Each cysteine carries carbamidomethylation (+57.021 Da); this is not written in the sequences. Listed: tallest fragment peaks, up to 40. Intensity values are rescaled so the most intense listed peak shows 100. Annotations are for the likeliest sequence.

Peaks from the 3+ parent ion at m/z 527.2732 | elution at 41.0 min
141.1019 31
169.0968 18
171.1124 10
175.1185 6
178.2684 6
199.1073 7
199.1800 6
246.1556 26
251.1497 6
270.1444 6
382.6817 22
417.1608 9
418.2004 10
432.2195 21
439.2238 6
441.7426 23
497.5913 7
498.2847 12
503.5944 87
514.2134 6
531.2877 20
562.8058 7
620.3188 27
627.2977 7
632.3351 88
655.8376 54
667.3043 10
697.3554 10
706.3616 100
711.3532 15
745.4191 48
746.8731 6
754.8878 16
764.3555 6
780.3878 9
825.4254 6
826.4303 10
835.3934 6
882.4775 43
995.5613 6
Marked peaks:
175.12  y1 +R
246.16  y2 +A
432.22  y4 +GE
531.29  y5 +V
632.34  y6 +T
745.42  y7 +I
882.48  y8 +H
441.74  y8²⁺
995.56  y9 +I
498.28  y9²⁺
562.81  y10²⁺ +E
620.32  y11²⁺ +D
655.84  y12²⁺ +A
706.36  y13²⁺ +T
754.89  y14²⁺ +P
503.59  y14³⁺
169.10  b2 +AP
270.14  b3 +T
835.39  b8
418.20  b8²⁺
697.36  y13-H2O²⁺
141.10  a2
171.11  int PT-CO
199.11  int PT
251.15  int IH
417.16  int TADE
514.21  int PTADE
627.30  int PTADEI
Putative peptide: APTADEIHITVGEAR
Chance of being right: 99%
Mods: none | Precursor error: -1.5 ppm | Matched intensity: 87% | Bonds covered: 13 of 14 | From protein: Protein kinase C (PRKCG, A0A0A0MVI8) | Residues: 167-181 | Order taken from the database: G12-E13

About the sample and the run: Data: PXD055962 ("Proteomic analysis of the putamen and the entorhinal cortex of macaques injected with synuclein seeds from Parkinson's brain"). Conditions of this sample: organism: Papio (baboon). Proteolytic enzyme: trypsin. Tandem mass spectra were obtained on Orbitrap Fusion Lumos by means of HCD fragmentation.